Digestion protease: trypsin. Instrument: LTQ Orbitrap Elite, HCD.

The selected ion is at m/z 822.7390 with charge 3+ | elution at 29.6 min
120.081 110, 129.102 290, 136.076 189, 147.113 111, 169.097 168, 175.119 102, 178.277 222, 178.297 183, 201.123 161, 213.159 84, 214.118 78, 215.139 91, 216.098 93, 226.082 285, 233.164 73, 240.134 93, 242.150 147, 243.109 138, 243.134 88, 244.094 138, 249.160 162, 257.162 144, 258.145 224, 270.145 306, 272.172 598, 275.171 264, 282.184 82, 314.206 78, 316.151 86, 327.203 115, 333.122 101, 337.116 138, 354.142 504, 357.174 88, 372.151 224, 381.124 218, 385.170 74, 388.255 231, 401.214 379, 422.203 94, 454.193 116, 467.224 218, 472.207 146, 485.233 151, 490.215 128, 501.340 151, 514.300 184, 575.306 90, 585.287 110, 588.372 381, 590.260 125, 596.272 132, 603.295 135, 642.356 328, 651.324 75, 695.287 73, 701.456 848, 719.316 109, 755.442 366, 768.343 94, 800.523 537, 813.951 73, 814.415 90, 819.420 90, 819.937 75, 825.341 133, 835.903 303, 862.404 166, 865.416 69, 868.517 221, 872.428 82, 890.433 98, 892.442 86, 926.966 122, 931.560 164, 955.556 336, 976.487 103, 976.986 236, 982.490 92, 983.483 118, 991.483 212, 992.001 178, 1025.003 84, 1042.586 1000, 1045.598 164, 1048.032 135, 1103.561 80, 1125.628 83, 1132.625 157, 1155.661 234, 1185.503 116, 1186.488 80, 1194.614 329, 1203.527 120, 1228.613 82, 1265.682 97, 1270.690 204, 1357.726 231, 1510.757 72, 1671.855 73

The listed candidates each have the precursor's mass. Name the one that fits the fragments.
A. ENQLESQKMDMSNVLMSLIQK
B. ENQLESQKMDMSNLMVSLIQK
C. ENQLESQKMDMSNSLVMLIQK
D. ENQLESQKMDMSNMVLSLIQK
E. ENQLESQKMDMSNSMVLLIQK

D, which is ENQLESQKMDMSNMVLSLIQK.

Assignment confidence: 99%
Interpreted peaks: y6 701.456, y7 800.523, b3-H2O 354.142, y5 588.372, y1-H2O 129.102, b2-H2O 226.082, y2 275.171, y3 388.255, y2-NH3 258.145, b3 372.151, b4-H2O 467.224, y17 2+ 991.483, y9-H2O 2+ 514.300, y9 1045.598, y8 931.560, y10 1132.625, b4 485.233, y4 501.340, y2-H2O 257.162, b2 244.094, y18 2+ 1048.032, b14-NH3 2+ 825.341, b5-H2O 596.272, y16 2+ 926.966, b10 1203.527, b10-H2O 1185.503, y1 147.113, MSN internal 333.122, a2 216.098, y17-H2O 2+ 982.490, y14 2+ 819.420, b10-NH3 1186.488, y19-NH3 2+ 1103.561, LSL internal 314.206